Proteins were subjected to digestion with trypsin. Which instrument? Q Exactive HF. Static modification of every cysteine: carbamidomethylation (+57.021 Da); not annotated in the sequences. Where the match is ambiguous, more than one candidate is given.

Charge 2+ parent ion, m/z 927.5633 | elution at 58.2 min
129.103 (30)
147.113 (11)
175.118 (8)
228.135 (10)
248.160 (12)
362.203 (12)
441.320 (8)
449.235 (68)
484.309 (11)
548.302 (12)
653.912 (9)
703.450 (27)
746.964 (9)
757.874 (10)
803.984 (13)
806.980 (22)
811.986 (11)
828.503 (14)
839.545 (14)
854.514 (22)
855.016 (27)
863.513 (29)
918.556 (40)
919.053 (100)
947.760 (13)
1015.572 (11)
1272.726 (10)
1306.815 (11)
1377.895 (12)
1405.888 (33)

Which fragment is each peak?
147.113 (y1 +K), 248.160 (y2 +T), 362.203 (y3 +N), 449.235 (y4 +S), 548.302 (y5 +V), 1015.572 (y10), 1272.726 (y12 +TR), 863.513 (y16++), 839.545 (b7), 1306.815 (b12), 653.912 (b12++), 1405.888 (b13 +V), 703.450 (b13++), 746.964 (b14++ +S), 803.984 (b15++ +N), 854.514 (b16++ +T), 129.103 (y1-H2O), 1377.895 (a13), 918.556 (precursor-H2O++), 919.053 (precursor-NH3++), 228.135 (internal-LN), 855.016 (b16++ 13C)

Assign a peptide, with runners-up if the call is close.
KLNILTRPSGILVSNTK
Reliability: 0.99

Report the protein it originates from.
Zinc finger CCHC domain-containing protein 8 (Zcchc8, Q9CYA6), residues 76 to 92.

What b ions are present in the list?
b7, b12, b13, b14, b15 and b16.